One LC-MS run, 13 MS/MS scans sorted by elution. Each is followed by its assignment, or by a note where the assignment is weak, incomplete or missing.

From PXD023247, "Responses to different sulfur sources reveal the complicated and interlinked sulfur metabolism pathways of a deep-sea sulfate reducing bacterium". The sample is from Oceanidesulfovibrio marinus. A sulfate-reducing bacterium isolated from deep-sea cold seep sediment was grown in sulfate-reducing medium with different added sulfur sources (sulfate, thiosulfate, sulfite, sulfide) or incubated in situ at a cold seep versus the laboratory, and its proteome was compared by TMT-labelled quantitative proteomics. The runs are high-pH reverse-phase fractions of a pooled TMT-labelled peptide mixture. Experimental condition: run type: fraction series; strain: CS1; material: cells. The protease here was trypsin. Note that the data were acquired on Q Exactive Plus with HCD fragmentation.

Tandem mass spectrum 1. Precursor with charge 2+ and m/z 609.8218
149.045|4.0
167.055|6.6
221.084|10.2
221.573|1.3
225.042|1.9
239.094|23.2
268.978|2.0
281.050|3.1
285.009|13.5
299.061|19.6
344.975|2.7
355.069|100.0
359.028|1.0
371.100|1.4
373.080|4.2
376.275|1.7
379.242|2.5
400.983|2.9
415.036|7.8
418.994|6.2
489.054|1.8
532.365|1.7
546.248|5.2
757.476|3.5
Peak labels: 376.275 y1 | 532.365 y3 | 757.476 y5 | 379.242 y5++
Proposed peptides:
- VDSC[Carbamidomethyl]PQGVK[TMT6plex] (prob. 0.60)

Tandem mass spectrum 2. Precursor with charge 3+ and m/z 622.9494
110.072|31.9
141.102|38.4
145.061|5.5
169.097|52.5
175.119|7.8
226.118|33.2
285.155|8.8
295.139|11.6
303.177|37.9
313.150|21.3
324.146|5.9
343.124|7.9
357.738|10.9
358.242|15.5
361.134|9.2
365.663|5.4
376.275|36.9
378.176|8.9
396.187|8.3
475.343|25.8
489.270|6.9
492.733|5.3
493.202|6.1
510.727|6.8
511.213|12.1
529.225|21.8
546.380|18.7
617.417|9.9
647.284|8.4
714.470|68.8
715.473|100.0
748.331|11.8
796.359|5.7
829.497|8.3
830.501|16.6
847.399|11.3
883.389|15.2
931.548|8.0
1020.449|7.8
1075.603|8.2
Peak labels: nothing assigned
Proposed peptides: none found

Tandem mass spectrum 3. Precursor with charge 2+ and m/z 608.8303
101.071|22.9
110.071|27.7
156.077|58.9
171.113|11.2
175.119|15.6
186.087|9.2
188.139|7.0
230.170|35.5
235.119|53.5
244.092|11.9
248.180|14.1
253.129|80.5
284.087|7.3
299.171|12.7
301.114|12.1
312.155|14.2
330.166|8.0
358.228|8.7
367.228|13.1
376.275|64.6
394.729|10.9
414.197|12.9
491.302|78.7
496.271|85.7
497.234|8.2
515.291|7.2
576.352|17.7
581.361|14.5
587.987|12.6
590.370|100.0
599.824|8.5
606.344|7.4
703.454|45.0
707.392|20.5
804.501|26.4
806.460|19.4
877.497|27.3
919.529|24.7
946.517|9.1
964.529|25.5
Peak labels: 156.077 y1 | 253.129 y2 | 358.228 b1 | 606.344 b3 | 707.392 b4 | 806.460 b5 | 877.497 b6 | 964.529 b7 | 235.119 y2-H2O | 946.517 b7-H2O | 599.824 parent-H2O++ | 101.071 Q immonium | 110.071 H immonium | 230.170 intact tag
Proposed peptides:
- [TMT6plex]-QTFTVASPH (prob. 0.99)
Calculated monoisotopic mass: 1215.6451 Da
Backbone bonds with an ion: 7 of 8
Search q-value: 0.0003
Cleavage: one end was not made by the enzyme

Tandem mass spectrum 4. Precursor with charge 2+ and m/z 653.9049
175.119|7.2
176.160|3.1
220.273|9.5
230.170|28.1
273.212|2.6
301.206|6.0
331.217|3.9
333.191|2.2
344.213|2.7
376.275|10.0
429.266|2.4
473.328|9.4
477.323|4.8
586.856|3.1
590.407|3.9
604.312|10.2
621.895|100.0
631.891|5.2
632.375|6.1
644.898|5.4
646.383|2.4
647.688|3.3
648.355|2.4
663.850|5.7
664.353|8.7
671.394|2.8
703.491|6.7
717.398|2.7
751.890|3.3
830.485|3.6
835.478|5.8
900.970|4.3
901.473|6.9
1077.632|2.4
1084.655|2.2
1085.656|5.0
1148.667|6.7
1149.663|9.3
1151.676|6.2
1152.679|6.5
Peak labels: 376.275 y1 | 477.323 y2 | 590.407 y3 | 703.491 y4 | 331.217 b1 | 604.312 b4 | 717.398 b5 | 830.485 b6 | 429.266 y6-H2O++ | 644.898 parent-H2O++ | 230.170 intact tag
Proposed peptides:
- [TMT6plex]-TTGDILTK[TMT6plex] (prob. 0.99)
Calculated monoisotopic mass: 1305.7910 Da
Backbone bonds with an ion: 5 of 7
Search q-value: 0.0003
Cleavage: one end was not made by the enzyme

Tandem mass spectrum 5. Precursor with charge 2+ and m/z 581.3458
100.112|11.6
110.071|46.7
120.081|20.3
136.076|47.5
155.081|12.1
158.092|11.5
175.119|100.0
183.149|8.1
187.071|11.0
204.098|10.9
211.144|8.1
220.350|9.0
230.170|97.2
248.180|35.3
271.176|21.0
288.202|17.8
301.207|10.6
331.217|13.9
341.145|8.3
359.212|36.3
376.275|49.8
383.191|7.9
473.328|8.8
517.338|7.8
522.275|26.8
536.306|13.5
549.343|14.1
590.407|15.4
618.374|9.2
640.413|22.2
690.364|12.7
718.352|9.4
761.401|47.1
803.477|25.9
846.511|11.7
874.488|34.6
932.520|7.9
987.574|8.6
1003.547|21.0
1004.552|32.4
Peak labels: 175.119 y1 | 288.202 y2 | 640.413 y6 | 803.477 y7 | 359.212 b1 | 522.275 b2 | 690.364 b4 | 761.401 b5 | 874.488 b6 | 987.574 b7 | 158.092 y1-NH3 | 271.176 y2-NH3 | 331.217 a1 | 136.076 Y immonium | 230.170 intact tag
Proposed peptides:
- [TMT6plex]-EYPAAIIR (prob. 0.99)
Calculated monoisotopic mass: 1160.6756 Da
Backbone bonds with an ion: 6 of 7
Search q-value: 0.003
Cleavage: one end was not made by the enzyme

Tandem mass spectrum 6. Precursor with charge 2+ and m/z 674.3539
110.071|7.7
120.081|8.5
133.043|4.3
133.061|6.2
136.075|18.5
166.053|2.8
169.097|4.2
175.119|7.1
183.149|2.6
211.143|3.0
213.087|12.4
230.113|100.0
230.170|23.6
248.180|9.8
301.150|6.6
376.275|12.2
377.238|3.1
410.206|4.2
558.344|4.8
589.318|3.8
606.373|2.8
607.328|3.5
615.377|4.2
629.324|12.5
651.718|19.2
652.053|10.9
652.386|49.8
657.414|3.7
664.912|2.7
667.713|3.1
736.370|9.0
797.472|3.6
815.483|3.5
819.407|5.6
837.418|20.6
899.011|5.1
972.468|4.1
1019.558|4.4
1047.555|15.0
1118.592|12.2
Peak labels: 133.061 y1 | 230.113 y2 | 301.150 y3 | 377.238 b1 | 607.328 b3 | 736.370 b4 | 837.418 b5 | 1047.555 b7 | 1118.592 b8 | 213.087 y2-NH3 | 589.318 b3-H2O | 819.407 b5-H2O | 1019.558 a7 | 169.097 internal AP | 183.149 internal PL-CO | 211.143 internal PL | 120.081 F immonium | 230.170 intact tag
Proposed peptides:
- [TMT6plex]-FTEETPLAPN (prob. 0.99)
Calculated monoisotopic mass: 1346.6921 Da
Backbone bonds with an ion: 7 of 9
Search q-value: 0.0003
Cleavage: one end was not made by the enzyme

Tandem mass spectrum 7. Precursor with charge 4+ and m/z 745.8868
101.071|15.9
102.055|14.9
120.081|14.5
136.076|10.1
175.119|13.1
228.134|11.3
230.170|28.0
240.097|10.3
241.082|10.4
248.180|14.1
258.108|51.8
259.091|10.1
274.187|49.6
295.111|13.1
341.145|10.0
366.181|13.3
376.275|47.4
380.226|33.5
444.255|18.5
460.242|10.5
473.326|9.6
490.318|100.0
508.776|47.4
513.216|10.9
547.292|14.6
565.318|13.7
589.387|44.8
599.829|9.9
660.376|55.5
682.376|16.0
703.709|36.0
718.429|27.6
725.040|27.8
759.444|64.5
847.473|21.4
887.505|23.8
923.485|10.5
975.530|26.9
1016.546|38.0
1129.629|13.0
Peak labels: 376.275 y1 | 490.318 y2 | 589.387 y3 | 718.429 y4 | 847.473 y5 | 975.530 y7 | 547.292 b3 | 660.376 b4 | 759.444 b5 | 887.505 b6 | 1016.546 b7 | 1129.629 b8 | 228.134 internal VQ | 240.097 internal QE-H2O | 241.082 internal EE-H2O | 258.108 internal QE | 259.091 internal EE | 101.071 Q immonium | 102.055 E immonium | 230.170 intact tag
Proposed peptides:
- [TMT6plex]-TSELVQEISASSTEQNAGAEEVNK[TMT6plex] with an M+1 precursor (prob. 0.98)
Calculated monoisotopic mass: 2978.5086 Da
Backbone bonds with an ion: 12 of 23
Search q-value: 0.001

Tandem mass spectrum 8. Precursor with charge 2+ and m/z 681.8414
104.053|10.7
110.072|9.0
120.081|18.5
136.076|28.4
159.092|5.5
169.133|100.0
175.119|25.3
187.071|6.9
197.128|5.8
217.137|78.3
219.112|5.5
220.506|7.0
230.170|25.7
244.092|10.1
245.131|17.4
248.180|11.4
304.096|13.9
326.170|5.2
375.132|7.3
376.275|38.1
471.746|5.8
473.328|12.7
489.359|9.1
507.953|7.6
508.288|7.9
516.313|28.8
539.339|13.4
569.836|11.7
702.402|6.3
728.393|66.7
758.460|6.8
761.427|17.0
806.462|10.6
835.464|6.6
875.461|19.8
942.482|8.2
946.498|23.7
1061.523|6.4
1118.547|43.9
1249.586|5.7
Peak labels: 175.119 y1 | 516.313 y4 | 728.393 y6 | 875.461 y7 | 946.498 y8 | 1061.523 y9 | 1118.547 y10 | 1249.586 y11 | 245.131 b2 | 217.137 a2 | 187.071 internal DA | 219.112 internal AF | 244.092 internal GDA | 304.096 internal MGD | 326.170 internal PDL | 375.132 internal MGDA | 104.053 M immonium | 120.081 F immonium
Proposed peptides:
- LMGDAFPDLVER (prob. 0.99)
Calculated monoisotopic mass: 1361.6649 Da
Backbone bonds with an ion: 8 of 11
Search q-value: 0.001

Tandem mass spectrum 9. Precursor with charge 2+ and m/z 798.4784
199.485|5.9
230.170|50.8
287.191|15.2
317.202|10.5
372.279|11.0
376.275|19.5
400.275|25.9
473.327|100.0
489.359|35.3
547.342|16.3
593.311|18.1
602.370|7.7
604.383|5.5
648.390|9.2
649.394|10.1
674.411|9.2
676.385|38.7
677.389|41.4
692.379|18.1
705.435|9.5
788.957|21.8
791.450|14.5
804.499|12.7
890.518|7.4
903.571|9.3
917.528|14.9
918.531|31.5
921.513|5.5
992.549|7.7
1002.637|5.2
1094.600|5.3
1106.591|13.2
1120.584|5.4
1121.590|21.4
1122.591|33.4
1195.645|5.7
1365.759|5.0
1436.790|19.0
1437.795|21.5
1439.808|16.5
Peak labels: 376.275 y1 | 489.359 y2 | 604.383 y3 | 705.435 y4 | 804.499 y5 | 903.571 y6 | 1002.637 y7 | 317.202 b1 | 593.311 b3 | 692.379 b4 | 791.450 b5 | 890.518 b6 | 1106.591 b8 | 230.170 intact tag
Proposed peptides:
- [TMT6plex]-SFEVVVTDLK[TMT6plex] with an M+1 precursor (prob. 0.99)
Calculated monoisotopic mass: 1593.9384 Da
Backbone bonds with an ion: 8 of 9
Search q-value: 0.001

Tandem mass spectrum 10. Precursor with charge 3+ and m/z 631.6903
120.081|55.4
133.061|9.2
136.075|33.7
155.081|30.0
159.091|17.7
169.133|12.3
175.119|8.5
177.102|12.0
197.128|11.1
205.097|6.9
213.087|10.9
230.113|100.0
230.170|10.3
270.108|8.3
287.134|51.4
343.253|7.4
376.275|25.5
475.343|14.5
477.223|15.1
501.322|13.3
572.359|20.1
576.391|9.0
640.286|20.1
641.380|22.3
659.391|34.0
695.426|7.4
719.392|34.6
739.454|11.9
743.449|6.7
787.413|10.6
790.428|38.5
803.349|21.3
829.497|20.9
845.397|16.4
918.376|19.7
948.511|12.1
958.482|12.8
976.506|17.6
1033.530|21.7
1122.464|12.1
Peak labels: 376.275 y1 | 475.343 y2 | 576.391 y3 | 739.454 y4 | 845.397 b5 | 958.482 b6 | 136.075 Y immonium | 159.091 W immonium | 230.170 intact tag
Proposed peptides:
- [TMT6plex]-QN[Deamidated]GWEIPVYTVK[TMT6plex] (prob. 0.80)
- [TMT6plex]-Q[Deamidated]NGWEIPVYTVK[TMT6plex] (prob. 0.05)
Too few site-determining ions to place the modification firmly.

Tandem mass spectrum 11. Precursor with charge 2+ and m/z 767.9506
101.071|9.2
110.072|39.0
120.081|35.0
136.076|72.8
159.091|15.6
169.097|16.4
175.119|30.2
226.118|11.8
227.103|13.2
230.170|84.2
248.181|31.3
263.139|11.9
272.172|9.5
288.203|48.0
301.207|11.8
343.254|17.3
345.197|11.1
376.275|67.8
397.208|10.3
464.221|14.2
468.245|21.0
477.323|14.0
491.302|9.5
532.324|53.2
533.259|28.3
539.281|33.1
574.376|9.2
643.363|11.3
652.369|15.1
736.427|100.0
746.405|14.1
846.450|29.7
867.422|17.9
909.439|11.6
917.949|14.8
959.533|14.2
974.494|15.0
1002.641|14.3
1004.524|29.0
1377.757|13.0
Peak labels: 376.275 y1 | 477.323 y2 | 1002.641 y7 | 533.259 b3 | 230.170 intact tag
Proposed peptides:
- [TMT6plex]-GMDGLELLTK[TMT6plex] (prob. 0.35)

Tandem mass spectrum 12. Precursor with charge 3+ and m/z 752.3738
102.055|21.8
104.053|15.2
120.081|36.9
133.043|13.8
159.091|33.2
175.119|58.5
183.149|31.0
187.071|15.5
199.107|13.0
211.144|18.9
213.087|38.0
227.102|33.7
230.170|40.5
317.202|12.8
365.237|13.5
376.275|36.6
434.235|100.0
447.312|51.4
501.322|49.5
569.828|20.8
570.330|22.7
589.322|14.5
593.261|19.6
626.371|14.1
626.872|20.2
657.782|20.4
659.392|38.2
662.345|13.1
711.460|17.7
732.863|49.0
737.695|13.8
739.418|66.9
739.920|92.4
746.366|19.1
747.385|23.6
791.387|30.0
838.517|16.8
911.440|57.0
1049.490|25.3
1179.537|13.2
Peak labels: 175.119 y1 | 434.235 y4 | 662.345 y6 | 791.387 y7 | 657.782 y11++ | 317.202 b1 | 501.322 b3 | 711.460 b5 | 746.366 parent-H2O+++ | 102.055 E immonium | 159.091 W immonium | 230.170 intact tag
Proposed peptides:
- [TMT6plex]-SLAPITEEAWDEIDSTAR, carrying a sodium ion in place of a proton (+21.982 Da) at an undetermined site (prob. 0.40)

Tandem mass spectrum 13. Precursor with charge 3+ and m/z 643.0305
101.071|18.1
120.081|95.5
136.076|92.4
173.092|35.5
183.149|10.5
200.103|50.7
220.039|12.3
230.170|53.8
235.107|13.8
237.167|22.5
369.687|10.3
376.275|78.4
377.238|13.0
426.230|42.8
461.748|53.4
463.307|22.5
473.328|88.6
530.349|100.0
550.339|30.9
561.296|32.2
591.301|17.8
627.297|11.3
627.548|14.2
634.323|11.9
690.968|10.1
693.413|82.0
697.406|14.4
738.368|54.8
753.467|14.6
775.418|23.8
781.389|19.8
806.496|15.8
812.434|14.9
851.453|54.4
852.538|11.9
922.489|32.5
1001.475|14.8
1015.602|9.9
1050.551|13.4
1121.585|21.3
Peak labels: 376.275 y1 | 473.328 y2 | 237.167 y2++ | 530.349 y3 | 693.413 y4 | 806.496 y5 | 591.301 b3 | 738.368 b4 | 851.453 b5 | 922.489 b6 | 1050.551 b7 | 1121.585 b8 | 200.103 internal AQ | 101.071 Q immonium | 120.081 F immonium | 136.076 Y immonium | 230.170 intact tag
Proposed peptides:
- [TMT6plex]-TMEFLAQAIYGPK[TMT6plex] (prob. 0.99)
Calculated monoisotopic mass: 1926.0691 Da
Backbone bonds with an ion: 10 of 12
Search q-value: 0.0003
Cleavage: one end was not made by the enzyme